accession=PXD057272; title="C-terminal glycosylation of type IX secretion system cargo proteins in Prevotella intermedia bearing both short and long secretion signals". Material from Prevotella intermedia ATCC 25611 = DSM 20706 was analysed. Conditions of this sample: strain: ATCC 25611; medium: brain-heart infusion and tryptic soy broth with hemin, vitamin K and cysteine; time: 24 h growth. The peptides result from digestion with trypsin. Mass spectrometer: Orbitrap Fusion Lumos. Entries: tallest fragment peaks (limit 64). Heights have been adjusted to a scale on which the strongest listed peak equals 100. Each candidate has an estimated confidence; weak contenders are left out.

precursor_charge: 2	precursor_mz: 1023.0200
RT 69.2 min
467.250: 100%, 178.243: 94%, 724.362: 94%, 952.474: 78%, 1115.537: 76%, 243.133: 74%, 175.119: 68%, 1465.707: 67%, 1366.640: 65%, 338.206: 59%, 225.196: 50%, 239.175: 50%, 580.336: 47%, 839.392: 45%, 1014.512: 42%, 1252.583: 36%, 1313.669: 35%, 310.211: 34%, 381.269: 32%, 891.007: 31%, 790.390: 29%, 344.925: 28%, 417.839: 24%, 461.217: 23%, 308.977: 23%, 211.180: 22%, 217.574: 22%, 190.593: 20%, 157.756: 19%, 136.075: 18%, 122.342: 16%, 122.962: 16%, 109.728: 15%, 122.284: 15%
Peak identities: b4 467.250, y6 724.362, y8 952.474, y9 1115.537, internal-LE 243.133, y1 175.119, y12 1465.707, y11 1366.640, b3 338.206, b5 580.336, y7 839.392, p-NH3++ 1014.512, a3 310.211, Imm-Y 136.075
First choice: [-18.0106]-ELLEIVNHYLDSLAYDR (65%)
Observed mass: 2044.025 Da